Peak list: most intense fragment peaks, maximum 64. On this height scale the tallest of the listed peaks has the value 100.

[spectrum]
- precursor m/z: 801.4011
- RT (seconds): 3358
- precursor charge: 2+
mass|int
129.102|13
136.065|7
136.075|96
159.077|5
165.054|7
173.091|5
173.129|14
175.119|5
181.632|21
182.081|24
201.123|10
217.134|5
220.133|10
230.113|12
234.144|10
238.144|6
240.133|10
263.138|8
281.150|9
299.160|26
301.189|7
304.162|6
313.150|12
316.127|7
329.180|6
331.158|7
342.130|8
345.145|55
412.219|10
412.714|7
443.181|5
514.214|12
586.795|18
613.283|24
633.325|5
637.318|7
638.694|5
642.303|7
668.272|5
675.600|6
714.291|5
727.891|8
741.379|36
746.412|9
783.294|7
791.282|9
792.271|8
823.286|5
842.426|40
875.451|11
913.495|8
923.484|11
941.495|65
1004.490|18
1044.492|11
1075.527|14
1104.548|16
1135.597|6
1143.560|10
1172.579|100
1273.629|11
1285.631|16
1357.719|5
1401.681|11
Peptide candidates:
1. VTGATPAEELTVEER 99%
Modified residues: none | Elemental formula: C67H112N18O27 | Calculated mass: 1600.7944 Da | Intensity explained: 30% | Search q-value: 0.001 | Observed mass: 1600.788 Da | Termini: one end was not made by the enzyme | Order not fixed by the main ion series: V1-T2, G3-A4, T11-E13
Ions assigned:
1172.579	y10
586.795	y10++
1004.490	y8
1075.527	y9
173.129	a2
230.113	int TGA
1273.629	y11
1401.681	y13
875.451	y7
412.219	b5-H2O
201.123	b2
240.133	b3-H2O
746.412	y6
301.189	a4
637.318	y11++
329.180	b4
304.162	y2
633.325	y5
175.119	y1

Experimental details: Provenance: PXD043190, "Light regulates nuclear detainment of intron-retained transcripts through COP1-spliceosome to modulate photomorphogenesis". Sample source (organism): Arabidopsis thaliana. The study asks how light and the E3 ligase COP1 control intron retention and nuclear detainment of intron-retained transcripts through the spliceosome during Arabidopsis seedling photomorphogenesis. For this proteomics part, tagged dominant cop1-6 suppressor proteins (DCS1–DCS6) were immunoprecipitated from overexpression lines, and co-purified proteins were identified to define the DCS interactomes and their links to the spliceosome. Sample details: genotype: DCS2 overexpression (YFP tag); treatment: immunoprecipitation bait DCS2 (YFP tag). The digest was prepared with trypsin. Acquisition details: instrument Orbitrap Fusion, fragmentation HCD.